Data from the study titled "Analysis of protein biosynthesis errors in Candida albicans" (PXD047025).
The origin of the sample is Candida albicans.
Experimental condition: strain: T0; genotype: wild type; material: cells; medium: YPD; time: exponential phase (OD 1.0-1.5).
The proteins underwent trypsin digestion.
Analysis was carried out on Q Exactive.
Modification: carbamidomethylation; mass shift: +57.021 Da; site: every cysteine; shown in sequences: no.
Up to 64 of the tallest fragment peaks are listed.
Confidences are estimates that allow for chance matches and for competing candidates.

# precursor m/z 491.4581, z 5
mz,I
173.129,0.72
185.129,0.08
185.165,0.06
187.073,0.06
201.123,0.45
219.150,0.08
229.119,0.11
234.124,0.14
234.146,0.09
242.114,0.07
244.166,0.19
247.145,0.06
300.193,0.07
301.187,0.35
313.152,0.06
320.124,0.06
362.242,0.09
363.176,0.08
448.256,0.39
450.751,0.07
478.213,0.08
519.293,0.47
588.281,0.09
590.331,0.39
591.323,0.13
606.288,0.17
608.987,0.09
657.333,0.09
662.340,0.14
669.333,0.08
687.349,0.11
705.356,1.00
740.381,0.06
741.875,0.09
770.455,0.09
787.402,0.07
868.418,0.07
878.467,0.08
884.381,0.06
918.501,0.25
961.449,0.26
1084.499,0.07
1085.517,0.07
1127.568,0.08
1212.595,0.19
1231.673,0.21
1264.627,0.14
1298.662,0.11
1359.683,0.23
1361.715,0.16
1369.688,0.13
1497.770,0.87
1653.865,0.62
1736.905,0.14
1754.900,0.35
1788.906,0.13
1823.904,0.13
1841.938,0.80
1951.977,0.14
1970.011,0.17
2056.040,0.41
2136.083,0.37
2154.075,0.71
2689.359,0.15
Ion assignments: 234.146 [y2 +SK] | 362.242 [y3 +K] | 918.501 [y8] | 1231.673 [y11 +ALE] | 1497.770 [y13 +HE] | 1653.865 [y15 +GV] | 1754.900 [y16 +T] | 1841.938 [y17 +S] | 1970.011 [y19 +GA] | 657.333 [y19+++] | 2154.075 [y21 +PS] | 201.123 [b2 +SI] | 300.193 [b3 +V] | 787.402 [y7-H2O] | 450.751 [y8-H2O++] | 740.381 [y13-H2O++] | 1736.905 [y16-H2O] | 1823.904 [y17-H2O] | 1951.977 [y19-H2O] | 2136.083 [y21-H2O] | 173.129 [a2] | 185.129 [AL internal] | 242.114 [PSG internal] | 313.152 [PSGA internal]
Matches:
  SIVPSGASTGVHEALELRDGDKSK (prob. 0.90)
Mods: none | Theoretical neutral mass: 2452.2558 Da | Precursor mass error: -0.7 ppm | Bonds covered: 11 of 23 | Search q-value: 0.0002 | Source protein: Enolase 1 (ENO1, P30575) | Species: Candida albicans
Another precursor seems to contribute: NFKDTYDAAFGPK [z=3] - 244.166 [y2] | 301.187 [y3] | 448.256 [y4] | 519.293 [y5] | 590.331 [y6] | 606.288 [b5] | 705.356 [y7] | 868.418 [y8] | 884.381 [b7] | 1084.499 [y10] | 1212.595 [y11]